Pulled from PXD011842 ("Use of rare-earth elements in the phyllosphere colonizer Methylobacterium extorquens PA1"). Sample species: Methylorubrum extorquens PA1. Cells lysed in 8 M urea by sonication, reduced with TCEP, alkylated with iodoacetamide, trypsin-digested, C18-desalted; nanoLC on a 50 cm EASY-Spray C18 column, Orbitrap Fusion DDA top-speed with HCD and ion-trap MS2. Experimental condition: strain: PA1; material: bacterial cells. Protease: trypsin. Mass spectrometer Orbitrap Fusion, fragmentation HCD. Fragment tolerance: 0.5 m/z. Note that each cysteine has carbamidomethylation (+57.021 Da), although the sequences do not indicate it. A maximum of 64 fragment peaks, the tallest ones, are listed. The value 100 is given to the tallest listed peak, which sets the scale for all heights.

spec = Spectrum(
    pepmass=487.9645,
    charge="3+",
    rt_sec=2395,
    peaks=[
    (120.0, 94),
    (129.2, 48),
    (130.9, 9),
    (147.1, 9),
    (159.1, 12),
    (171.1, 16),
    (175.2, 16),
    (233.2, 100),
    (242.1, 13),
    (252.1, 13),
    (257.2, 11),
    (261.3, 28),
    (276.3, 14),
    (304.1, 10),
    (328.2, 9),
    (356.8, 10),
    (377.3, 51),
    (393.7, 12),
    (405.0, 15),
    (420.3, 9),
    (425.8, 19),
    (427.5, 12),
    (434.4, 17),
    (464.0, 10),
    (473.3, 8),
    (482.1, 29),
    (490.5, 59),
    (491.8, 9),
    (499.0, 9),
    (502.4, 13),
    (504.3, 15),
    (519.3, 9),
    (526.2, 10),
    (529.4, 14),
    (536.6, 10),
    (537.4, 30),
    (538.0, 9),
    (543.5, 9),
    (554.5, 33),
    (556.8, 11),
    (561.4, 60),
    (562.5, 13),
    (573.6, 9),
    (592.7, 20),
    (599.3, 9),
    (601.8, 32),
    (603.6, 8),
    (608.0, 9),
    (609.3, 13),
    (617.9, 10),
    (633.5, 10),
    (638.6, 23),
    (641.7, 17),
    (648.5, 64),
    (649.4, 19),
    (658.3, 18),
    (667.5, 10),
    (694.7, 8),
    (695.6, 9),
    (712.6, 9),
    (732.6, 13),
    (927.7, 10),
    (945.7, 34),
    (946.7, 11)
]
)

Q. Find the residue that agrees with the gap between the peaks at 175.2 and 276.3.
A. Subtraction gives 101.1, which matches the residue mass of threonine (T) (101.0).

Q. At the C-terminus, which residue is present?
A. Arginine, written R.

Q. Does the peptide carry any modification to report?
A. No, none to report.

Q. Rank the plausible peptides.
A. FLKKPSLSALTTR
Match confidence: almost certain

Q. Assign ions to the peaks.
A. 233.2: a2, 120.0: F immonium, 648.5: y6, 561.4: y5, 490.5: y4, 377.3: y3, 945.7: y9, 601.8: y11²⁺, 537.4: y10²⁺, 482.1: precursor-H2O³⁺, 261.3: b2, 649.4: y6 iso1, 658.3: y12²⁺, 175.2: y1, 276.3: y2, 562.5: y5 iso1, 946.7: y9 iso1, 543.5: b10²⁺ or y5-H2O, 473.3: y9²⁺ or y4-NH3

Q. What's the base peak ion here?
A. The identity of the m/z 233.2 peak is a2: the first 2 residues (FL), charge 1+, minus CO.

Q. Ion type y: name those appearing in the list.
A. y1, y2, y3, y4, y5, y6, y9, y10, y11 and y12.